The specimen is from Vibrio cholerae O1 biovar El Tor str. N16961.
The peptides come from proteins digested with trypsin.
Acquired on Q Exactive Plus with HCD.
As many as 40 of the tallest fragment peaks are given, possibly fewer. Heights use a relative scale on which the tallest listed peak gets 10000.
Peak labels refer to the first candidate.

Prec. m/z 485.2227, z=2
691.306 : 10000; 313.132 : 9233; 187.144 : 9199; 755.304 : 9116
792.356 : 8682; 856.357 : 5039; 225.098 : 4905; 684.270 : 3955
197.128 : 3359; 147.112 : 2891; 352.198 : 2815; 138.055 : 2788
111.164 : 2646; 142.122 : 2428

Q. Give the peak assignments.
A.
147.11 y1
187.14 a2
197.13 b2-H2O
684.27 y5
691.31 y6-CH4SO
755.30 y6
792.36 y7-CH4SO
856.36 y7

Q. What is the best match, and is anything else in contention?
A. LTAM(+15.99)ENM(+15.99)K - 99%

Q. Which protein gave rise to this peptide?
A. Pyridoxine/pyridoxamine 5'-phosphate oxidase (pdxH, Q9KKM4), residues 114 to 121.